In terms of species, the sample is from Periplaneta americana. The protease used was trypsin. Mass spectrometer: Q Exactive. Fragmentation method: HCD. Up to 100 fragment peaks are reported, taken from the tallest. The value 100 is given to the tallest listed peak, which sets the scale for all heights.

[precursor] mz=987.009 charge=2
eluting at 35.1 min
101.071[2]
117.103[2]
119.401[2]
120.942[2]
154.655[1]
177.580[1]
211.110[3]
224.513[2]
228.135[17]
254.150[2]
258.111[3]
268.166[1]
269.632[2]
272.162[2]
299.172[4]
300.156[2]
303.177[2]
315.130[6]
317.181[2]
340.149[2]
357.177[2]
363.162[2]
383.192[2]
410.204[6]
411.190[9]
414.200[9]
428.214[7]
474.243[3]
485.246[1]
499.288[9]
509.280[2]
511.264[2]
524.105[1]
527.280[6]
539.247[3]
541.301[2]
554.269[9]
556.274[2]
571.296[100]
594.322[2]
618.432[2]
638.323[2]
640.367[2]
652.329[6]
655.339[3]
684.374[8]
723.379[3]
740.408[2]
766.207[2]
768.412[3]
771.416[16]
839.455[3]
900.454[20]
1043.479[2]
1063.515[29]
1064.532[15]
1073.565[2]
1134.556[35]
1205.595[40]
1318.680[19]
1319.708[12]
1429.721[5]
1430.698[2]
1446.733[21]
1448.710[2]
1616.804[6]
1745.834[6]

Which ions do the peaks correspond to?
303.177: y2 +QR | 474.243: y4 +GN | 571.296: y5 +P | 684.374: y6 +I | 771.416: y7 +S | 900.454: y8 +E | 1063.515: y9 +Y | 1134.556: y10 +A | 1205.595: y11 +A | 1318.680: y12 +L | 1446.733: y13 +Q | 228.135: b2 +VQ | 357.177: b3 +E | 414.200: b4 +G | 527.280: b5 +I | 655.339: b6 +Q | 768.412: b7 +L | 839.455: b8 +A | 1073.565: b10 +AY | 554.269: y5-NH3 | 1429.721: y13-NH3 | 211.110: b2-NH3 | 340.149: b3-NH3 | 509.280: b5-H2O | 638.323: b6-NH3 | 499.288: a5 | 258.111: QE internal | 268.166: IPG internal | 299.172: GIQ internal | 300.156: EGI internal | 315.130: QEG internal | 428.214: QEGI internal | 101.071: Imm-Q

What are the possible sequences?
VQEGIQLAAYESIPGNQR
Assignment confidence: confident, 99%

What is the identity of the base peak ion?
You are looking at y5 at m/z 571.296, which corresponds to the last 5 residues (PGNQR), charge 1+.

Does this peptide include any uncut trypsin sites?
No missed cleavages.

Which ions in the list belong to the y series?
y2, y4, y5, y6, y7, y8, y9, y10, y11, y12 and y13.